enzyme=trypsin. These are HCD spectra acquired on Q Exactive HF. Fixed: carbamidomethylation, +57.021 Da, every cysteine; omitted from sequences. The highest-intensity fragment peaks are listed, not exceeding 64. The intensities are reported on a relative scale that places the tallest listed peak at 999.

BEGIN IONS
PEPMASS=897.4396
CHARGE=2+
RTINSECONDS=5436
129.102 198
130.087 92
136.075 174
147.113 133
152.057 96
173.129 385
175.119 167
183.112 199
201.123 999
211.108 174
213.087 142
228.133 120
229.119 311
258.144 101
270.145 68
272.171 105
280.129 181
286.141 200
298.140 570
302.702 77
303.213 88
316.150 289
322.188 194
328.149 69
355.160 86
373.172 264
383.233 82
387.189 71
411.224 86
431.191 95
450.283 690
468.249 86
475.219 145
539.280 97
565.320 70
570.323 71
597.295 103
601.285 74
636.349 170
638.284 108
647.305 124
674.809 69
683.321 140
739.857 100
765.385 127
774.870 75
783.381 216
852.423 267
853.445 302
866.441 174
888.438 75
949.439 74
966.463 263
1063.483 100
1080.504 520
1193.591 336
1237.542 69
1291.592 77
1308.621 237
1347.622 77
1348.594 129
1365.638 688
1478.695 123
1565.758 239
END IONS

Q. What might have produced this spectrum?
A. EVSLGDLNNSEADFRK
Probability: 99%
Also possible: none

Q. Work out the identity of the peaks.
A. 129.102 = y1-H2O+; 130.087 = y1-NH3+; 147.113 = y1+; 201.123 = a2+; 211.108 = b2-H2O+; 228.133 = internal LN; 229.119 = b2+; 258.144 = internal SLG; 286.141 = internal LGD; 298.140 = b3-H2O+; 303.213 = y2+; 316.150 = b3+; 373.172 = internal SLGD; 411.224 = b4-H2O+; 450.283 = y3+; 468.249 = b5-H2O+; 475.219 = y8-NH3++; 597.295 = y10++; 601.285 = b6+; 636.349 = y5+; 674.809 = y12-NH3++; 683.321 = y12++; 739.857 = y13++; 765.385 = y6+; 774.870 = y14-NH3++; 783.381 = y14++; 852.423 = y7+; 888.438 = precursor-H2O++; 949.439 = y8-NH3+; 966.463 = y8+; 1063.483 = y9-NH3+; 1080.504 = y9+; 1193.591 = y10+; 1291.592 = y11-NH3+; 1308.621 = y11+; 1347.622 = y12-H2O+; 1348.594 = y12-NH3+; 1365.638 = y12+; 1565.758 = y14+

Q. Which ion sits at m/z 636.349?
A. What appears at m/z 636.349 is y5+, namely the last 5 residues (ADFRK), charge 1+.